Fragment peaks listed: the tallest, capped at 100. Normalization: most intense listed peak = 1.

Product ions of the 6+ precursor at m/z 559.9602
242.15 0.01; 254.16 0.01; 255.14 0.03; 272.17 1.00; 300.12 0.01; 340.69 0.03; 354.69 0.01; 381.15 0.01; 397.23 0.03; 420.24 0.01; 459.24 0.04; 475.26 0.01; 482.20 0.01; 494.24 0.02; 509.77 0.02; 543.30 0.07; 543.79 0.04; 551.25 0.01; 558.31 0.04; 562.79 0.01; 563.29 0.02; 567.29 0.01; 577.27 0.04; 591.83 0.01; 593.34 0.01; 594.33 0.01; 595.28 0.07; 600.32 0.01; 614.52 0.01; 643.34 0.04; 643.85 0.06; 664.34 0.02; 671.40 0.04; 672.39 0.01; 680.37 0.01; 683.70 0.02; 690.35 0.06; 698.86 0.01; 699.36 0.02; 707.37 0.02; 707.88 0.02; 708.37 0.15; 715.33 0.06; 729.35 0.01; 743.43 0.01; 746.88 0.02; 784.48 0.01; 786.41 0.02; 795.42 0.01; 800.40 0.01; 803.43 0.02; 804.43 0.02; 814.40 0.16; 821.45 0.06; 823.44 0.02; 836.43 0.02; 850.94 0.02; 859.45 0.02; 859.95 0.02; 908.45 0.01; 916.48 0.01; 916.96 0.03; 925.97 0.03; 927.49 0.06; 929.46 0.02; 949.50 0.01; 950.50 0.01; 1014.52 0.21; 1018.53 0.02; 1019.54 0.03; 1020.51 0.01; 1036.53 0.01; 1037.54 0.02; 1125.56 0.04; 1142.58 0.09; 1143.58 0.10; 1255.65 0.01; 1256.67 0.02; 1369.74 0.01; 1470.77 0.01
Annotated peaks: y3 = 459.24 | y4 = 558.31 | y10^2+ = 591.83 | y5 = 671.40 | y6 = 784.48
Top hit: ASEPAGGPRREDIVDTM(ox)VFKPSDVLLVHFR
Certainty: 0.60
Neutral mass: 3353.718 Da

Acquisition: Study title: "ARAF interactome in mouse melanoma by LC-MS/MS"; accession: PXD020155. Biological source: Mus musculus. Experimental condition: strain: NRAS-mutated mouse melanoma cells; material: cultured melanoma cells; medium: HAM F-12 with 10% fetal bovine serum; extract: anti-ARAF immunoprecipitation, on-bead tryptic digest. The enzyme used for digestion was trypsin. Instrument = Q Exactive HF-X; fragmentation = HCD.